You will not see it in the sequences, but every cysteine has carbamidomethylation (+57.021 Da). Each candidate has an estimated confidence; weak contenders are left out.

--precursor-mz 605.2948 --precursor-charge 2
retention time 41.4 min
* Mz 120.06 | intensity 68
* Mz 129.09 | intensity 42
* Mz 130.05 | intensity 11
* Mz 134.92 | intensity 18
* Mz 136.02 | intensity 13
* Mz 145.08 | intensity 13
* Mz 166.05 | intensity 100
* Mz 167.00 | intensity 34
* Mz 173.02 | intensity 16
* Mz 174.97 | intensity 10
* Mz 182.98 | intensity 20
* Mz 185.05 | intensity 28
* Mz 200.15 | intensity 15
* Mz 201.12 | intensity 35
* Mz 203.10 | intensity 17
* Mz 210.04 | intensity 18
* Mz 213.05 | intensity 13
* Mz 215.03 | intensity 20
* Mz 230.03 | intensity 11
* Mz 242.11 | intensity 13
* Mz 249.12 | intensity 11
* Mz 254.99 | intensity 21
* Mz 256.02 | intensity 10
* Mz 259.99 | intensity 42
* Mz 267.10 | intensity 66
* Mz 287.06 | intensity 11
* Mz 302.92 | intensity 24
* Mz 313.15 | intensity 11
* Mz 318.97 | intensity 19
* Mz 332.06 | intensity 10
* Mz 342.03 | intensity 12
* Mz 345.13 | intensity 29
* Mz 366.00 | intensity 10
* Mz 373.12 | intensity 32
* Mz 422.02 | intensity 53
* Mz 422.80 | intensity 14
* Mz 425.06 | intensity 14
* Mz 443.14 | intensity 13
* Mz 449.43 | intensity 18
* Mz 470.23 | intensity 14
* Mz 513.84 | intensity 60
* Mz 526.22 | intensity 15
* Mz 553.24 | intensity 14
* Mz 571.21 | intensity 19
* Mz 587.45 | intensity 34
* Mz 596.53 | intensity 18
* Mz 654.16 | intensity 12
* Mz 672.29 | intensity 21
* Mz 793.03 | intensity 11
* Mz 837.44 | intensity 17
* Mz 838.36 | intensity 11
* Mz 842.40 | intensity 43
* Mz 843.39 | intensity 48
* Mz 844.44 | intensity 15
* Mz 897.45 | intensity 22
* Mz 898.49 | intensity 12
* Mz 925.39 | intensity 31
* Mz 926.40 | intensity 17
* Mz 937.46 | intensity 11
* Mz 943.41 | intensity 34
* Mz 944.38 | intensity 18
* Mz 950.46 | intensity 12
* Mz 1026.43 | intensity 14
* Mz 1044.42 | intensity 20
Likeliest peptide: AGMIKPDETTF, 99%
Modified residues: none
Molecular formula: C53H84N12O18S
Intensity explained: 42%
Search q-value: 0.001
Source protein: 3-isopropylmalate dehydratase (LEU1, P07264)
Measured neutral mass: 1208.575 Da
Specificity: one end was not made by the enzyme
Order not shown by the fragments: A1-G2, K5-E8
Ion assignments: 120.06: imm F, 129.09: b(2), 166.05: y(1), 242.11: b(3)-H2O, 249.12: y(2)-H2O, 259.99: b(3), 267.10: y(2), 345.13: a(4), 373.12: b(4), 596.53: parent-H2O++, 837.44: y(7), 838.36: y(7) isotope, 842.40: b(8), 925.39: b(9)-H2O, 943.41: b(9), 944.38: b(9) isotope, 950.46: y(8), 1026.43: b(10)-H2O, 1044.42: b(10)

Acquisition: The sample was sourced from Saccharomyces cerevisiae. Recorded for this sample: material: chromatin fraction. The sample was digested using trypsin. MS/MS on Orbitrap Fusion, fragmentation by HCD. Fragment masses are of low resolution, good to about 0.5 m/z.